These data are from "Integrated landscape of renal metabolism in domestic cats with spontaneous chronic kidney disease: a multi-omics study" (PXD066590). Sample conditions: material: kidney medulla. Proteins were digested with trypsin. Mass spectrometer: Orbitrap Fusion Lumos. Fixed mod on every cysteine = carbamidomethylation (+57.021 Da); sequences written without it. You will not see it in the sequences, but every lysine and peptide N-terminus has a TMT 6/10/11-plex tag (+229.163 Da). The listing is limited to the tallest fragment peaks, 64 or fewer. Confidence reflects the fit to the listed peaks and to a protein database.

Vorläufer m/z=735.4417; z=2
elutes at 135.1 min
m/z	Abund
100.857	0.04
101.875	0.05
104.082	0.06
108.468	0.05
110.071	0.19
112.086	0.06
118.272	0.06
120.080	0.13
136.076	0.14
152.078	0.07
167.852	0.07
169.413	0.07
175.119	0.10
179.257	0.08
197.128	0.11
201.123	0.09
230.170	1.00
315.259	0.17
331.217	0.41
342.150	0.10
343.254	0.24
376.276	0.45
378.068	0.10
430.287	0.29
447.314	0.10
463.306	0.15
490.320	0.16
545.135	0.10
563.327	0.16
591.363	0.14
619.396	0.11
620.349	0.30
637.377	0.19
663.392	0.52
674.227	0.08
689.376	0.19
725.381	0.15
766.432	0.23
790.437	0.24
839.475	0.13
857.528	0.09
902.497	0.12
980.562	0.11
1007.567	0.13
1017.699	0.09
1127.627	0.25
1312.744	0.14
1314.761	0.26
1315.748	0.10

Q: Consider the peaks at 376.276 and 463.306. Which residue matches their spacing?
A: The observed gap, 87.030, agrees with the residue mass of serine (S), 87.032.

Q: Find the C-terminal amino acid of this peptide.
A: It is lysine (K).

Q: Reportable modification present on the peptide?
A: The answer is no.

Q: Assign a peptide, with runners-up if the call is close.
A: LFFEIQSK, 99%

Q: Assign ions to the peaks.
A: y1 (376.276) | y2 (463.306) | y3 (591.363) | y6 (980.562) | y7 (1127.627) | b1 (343.254) | b2 (490.320) | b4 (766.432) | b6 (1007.567) | a1 (315.259) | immonium F (120.080) | cleaved tag (230.170)

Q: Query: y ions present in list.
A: y1, y2, y3, y6 and y7.

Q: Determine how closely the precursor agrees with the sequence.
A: The theoretical value, m/z 735.4420, yields a relative error of -0.5 ppm.

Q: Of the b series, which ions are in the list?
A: b1, b2, b4 and b6.